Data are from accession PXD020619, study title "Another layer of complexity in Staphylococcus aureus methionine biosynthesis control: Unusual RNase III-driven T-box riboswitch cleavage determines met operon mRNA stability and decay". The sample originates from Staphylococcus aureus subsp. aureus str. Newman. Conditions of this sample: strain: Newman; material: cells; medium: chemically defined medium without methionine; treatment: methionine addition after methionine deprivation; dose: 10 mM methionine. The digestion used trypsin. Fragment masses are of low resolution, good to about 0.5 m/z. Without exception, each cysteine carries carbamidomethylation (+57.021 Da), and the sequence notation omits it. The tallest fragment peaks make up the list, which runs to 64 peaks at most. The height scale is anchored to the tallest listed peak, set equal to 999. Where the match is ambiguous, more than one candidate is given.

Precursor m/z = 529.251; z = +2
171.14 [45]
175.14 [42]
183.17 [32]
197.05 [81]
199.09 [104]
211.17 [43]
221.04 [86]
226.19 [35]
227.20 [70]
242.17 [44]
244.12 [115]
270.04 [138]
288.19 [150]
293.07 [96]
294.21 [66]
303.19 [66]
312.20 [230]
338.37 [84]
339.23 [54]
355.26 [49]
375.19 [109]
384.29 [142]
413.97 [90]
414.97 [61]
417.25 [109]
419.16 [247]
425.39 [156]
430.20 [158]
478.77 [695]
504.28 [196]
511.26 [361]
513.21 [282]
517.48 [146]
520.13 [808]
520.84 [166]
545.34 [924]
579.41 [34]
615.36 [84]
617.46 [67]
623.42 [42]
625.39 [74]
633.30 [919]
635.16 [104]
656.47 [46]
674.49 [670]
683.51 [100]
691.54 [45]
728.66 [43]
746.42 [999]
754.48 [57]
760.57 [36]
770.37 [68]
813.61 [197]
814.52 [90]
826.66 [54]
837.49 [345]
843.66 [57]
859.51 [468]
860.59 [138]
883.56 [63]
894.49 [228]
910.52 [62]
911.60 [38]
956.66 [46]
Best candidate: YGYEGAELR
Posterior probability: 0.99
Close rivals: none
Formula: C47H68N12O16
Intensity explained: 37%
Bonds covered: 7 of 8
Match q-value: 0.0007
Source protein: Uncharacterized protein (NWMN_1294, A0A0H3K8H2)
Fragment ions: 175.14 is y1 | 221.04 is b2 | 288.19 is y2 | 384.29 is b3 | 417.25 is y3 | 419.16 is y7^2 | 513.21 is b4 | 520.13 is prec-18^2 | 545.34 is y5 | 623.42 is b6-18 | 656.47 is y6-18 | 674.49 is y6 | 770.37 is b7 | 837.49 is y7 | 883.56 is b8 | 894.49 is y8